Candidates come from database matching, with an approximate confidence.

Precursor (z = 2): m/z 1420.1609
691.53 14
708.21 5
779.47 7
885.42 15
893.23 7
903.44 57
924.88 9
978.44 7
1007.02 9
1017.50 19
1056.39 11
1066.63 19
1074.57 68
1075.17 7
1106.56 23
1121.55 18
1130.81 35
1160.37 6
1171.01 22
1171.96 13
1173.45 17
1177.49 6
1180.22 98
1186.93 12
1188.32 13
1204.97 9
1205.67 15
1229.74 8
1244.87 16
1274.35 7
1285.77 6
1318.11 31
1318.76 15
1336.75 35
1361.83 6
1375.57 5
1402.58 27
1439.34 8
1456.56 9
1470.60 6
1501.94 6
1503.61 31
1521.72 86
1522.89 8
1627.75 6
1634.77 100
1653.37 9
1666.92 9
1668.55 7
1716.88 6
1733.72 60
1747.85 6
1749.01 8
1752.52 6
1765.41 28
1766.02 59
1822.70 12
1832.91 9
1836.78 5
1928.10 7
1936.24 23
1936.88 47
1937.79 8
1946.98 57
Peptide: C[+47.9847]ISEVQANNVVLGQYVGNPDGEGEATK 85% or something unlisted 15%
Monoisotopic mass: 2838.2978 Da
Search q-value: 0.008
Organism: Homo sapiens
Precursor neutral mass: 2838.307 Da
Ion assignments: {"691.53": "y7", "708.21": "b6", "779.47": "b7", "885.42": "y9-18", "893.23": "b8", "903.44": "y9", "1017.50": "y10", "1056.39": "y11-18", "1066.63": "y21^2", "1074.57": "y11", "1106.56": "b10", "1121.55": "y22-18^2", "1130.81": "y22^2", "1173.45": "y12", "1177.49": "a11", "1180.22": "y23^2", "1205.67": "b11", "1244.87": "y24^2", "1318.76": "b12", "1336.75": "y13", "1375.57": "b13", "1503.61": "b14", "1521.72": "y15", "1522.89": "y15+i", "1634.77": "y16", "1666.92": "b15", "1716.88": "y17-17", "1733.72": "y17", "1747.85": "b16-18", "1749.01": "b16-17", "1766.02": "b16", "1822.70": "b17", "1832.91": "y18", "1936.88": "b18", "1937.79": "b18+i", "1946.98": "y19"}

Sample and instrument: This one is from Homo sapiens. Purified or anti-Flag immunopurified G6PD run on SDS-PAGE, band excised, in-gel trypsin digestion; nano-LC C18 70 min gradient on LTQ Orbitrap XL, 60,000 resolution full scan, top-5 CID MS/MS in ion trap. Sample conditions: strain: HEK293T; material: Flag-immunopurified G6PD from cells; genotype: G6PD site-specific acetyl-lysine K408; extract: in-gel trypsin digest of G6PD band. Enzyme: trypsin. The spectra were recorded with CID fragmentation. Fragment masses are of low resolution, good to about 0.5 m/z.